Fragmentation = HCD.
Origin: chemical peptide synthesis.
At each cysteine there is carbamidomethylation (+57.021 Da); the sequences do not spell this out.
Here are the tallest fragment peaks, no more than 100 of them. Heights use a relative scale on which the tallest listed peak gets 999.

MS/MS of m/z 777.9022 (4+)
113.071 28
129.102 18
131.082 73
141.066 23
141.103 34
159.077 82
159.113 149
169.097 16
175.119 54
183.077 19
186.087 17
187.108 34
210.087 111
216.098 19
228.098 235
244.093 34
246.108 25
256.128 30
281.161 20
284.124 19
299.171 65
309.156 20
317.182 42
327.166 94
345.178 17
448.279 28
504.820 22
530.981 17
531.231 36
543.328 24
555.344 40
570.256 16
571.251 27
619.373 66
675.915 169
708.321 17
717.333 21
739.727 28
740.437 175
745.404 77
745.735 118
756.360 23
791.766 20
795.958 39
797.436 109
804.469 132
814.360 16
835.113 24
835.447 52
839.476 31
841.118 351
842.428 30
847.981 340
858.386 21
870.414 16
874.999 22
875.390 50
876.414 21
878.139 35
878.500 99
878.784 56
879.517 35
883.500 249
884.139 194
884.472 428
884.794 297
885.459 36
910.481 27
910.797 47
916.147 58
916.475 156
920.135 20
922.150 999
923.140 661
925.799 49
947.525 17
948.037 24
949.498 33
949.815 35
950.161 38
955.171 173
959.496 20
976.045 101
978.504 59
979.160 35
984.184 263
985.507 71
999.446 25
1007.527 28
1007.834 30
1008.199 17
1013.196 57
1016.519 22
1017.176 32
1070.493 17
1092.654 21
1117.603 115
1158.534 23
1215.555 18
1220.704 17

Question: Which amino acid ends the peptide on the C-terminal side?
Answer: Arginine [R].

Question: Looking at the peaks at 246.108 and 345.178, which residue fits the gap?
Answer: The two peaks differ by 99.070; this matches valine (V), residue mass 99.068.

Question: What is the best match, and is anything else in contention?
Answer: ASSVNEMRPGEGQASQELQTLPRVPALSR (confidence 99%)

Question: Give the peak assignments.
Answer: 922.15 [y25+++], 884.47 [y24+++ isotope], 841.12 [y23+++], 847.98 [y15++], 984.18 [y27+++], 883.50 [y16++], 228.10 [b3-H2O+], 884.14 [y24+++], 740.44 [y13++], 955.17 [y26+++], 675.92 [y12++], 159.11 [int(SV-CO)], 804.47 [y14++], 745.74 [y21+++ isotope], 1117.60 [y21++], 797.44 [y22+++], 976.05 [y18++], 327.17 [b4-H2O+], 159.08 [b2+], 745.40 [y21+++], 131.08 [a2+], 619.37 [y11++], 1013.20 [y28+++], 175.12 [y1+], 317.18 [a4+], 555.34 [y10++], 795.96 [y14-NH3++], 949.82 [b27+++], 141.10 [int(PA-CO)], 244.09 [int(NE)], 187.11 [int(SV)], 839.48 [y15-NH3++], 448.28 [y8++], 571.25 [b11-NH3++], 246.11 [b3+], 543.33 [y5+], 141.07 [b2-H2O+], 1158.53 [b11+], 504.82 [y9++], 875.00 [y16-NH3++], 858.39 [b8-NH3+], 1092.65 [y10-NH3+], 216.10 [int(SQ)], 284.12 [int(PGE)], 1215.56 [b12+], 1220.70 [y11-NH3+], 947.53 [y17++], 186.09 [int(GQ)], 345.18 [b4+], 570.26 [b6-H2O+], 169.10 [int(PA)]

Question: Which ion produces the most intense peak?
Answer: For m/z 922.150, the assignment is y25+++: the last 25 residues (NEMRPGEGQASQELQTLPRVPALSR), charge 3+.

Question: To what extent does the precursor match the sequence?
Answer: Taking 777.9018 as the calculated m/z, the error equals +0.5 ppm.